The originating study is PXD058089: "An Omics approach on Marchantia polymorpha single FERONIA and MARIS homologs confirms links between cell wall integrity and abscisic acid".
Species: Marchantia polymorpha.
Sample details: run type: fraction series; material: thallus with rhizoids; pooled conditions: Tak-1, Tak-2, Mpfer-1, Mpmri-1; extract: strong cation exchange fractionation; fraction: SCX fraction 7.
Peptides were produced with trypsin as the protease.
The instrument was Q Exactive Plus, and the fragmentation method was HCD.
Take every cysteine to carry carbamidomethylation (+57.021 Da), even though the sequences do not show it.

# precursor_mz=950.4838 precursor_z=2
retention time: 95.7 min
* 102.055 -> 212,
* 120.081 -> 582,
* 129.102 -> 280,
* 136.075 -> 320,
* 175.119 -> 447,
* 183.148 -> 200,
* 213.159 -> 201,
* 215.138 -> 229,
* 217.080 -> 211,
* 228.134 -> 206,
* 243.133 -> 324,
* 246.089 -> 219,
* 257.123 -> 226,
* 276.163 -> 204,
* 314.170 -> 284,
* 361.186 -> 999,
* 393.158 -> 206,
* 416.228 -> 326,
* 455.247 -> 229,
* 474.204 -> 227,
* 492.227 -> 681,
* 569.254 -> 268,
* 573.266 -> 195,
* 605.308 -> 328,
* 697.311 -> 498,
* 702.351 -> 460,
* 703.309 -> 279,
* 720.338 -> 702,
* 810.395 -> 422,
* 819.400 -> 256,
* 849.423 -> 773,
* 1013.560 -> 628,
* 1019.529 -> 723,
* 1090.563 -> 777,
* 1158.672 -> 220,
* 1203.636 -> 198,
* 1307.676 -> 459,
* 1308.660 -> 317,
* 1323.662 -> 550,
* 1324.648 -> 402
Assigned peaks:
| m/z | ion |
|---|---|
| 175.119 | y1 |
| 702.351 | y7 |
| 849.423 | y8 |
| 1019.529 | y10 |
| 1090.563 | y11 |
| 1203.636 | y12 |
| 569.254 | b5 |
| 697.311 | b6 |
| 810.395 | b7 |
| 102.055 | immonium E |
| 120.081 | immonium F |
Shortlist:
#1 [-17.0265]-QLSEQQIAGIFGEAGNVR - 90%
Modifications: cyclisation to pyroglutamate on the N-terminus | Chemical formula: C82H130N24O28 | Calculated mass: 1898.9486 Da | Error: +2.3 ppm | Bonds covered: 7 of 17 | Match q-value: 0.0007 | Taxon: Marchantia polymorpha | Neutral mass: 1898.953 Da